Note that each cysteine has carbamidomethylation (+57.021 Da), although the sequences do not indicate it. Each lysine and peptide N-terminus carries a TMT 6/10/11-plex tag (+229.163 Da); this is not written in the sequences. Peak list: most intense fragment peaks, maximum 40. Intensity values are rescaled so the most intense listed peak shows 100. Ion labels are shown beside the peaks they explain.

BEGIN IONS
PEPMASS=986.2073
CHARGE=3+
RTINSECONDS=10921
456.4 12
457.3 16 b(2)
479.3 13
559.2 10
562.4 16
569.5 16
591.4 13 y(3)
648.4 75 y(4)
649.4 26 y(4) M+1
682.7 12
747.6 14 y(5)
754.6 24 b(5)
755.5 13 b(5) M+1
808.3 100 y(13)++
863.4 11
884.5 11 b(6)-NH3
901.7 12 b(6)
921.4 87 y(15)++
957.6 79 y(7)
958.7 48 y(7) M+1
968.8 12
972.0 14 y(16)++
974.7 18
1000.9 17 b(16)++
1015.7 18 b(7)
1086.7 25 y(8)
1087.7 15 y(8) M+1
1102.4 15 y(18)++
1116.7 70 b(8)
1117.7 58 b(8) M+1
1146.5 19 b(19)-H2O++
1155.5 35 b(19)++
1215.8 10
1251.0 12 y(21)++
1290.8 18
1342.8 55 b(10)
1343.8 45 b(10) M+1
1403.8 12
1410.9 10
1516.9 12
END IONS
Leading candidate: NIPSIFNTPEPTTTQEPLVGSQK (prob. 0.99)
Formula: C126[13C]8H216N30[15N]2O42
Calculated mass: 2955.5959 Da
Share of listed intensity explained: 83%
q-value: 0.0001
Protein: HMG box transcription factor BBX (BBX, Q8WY36)
Location: 802-824
Measured neutral mass: 2955.600 Da

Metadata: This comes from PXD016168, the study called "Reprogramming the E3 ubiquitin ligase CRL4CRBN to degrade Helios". The sample comes from Homo sapiens. Recorded for this sample: run type: fraction series; strain: Jurkat; material: cells; health: T-cell acute lymphoblastic leukemia cell line; time: 4 hours; tmt channels: vehicle (DMSO) x3, ALV1 1 µM, ALV2 1 µM; fraction: 21. Digestion: trypsin. MS2 spectra: CID, acquired on Orbitrap Fusion Lumos. Expect fragment mass errors of up to 0.5 m/z.